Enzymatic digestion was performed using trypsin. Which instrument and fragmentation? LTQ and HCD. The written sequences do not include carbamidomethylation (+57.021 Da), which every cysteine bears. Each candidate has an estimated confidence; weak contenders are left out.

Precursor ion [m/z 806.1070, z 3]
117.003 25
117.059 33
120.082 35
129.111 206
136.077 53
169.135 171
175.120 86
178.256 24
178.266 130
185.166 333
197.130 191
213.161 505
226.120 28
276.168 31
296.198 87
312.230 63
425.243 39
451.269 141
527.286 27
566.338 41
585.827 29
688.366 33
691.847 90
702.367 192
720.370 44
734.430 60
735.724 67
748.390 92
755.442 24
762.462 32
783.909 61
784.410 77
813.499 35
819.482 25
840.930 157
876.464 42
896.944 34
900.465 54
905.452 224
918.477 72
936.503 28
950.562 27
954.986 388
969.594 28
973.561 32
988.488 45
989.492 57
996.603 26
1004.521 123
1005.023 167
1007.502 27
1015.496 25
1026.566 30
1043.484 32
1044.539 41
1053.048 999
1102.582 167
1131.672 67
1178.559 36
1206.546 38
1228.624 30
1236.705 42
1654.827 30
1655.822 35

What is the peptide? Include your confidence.
VIVPVVENAISSNAFRPGDIYR
Confidence: 99%
Competing matches: none found

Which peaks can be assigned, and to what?
* 120.082 = Imm-F
* 136.077 = Imm-Y
* 169.135 = int. VP-CO
* 175.120 = y1
* 185.166 = a2
* 197.130 = int. VP
* 213.161 = b2
* 296.198 = int. VPV
* 312.230 = b3
* 425.243 = int. PVVE
* 451.269 = y3
* 691.847 = y12²⁺
* 702.367 = y6-H2O
* 720.370 = y6
* 748.390 = y13²⁺
* 783.909 = y14²⁺
* 784.410 = y14²⁺ isotope
* 840.930 = y15²⁺
* 896.944 = y16-NH3²⁺
* 905.452 = y16²⁺
* 954.986 = y17²⁺
* 1004.521 = y18²⁺
* 1005.023 = y18²⁺ isotope
* 1044.539 = y19-NH3²⁺
* 1053.048 = y19²⁺
* 1102.582 = y20²⁺

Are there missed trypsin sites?
Missed cleavages: none.

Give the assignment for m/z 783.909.
The ion at m/z 783.909 is y14²⁺, corresponding to the last 14 residues (AISSNAFRPGDIYR), charge 2+.

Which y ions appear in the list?
y1, y3, y6, y12, y13, y14, y15, y16, y17, y18, y19 and y20.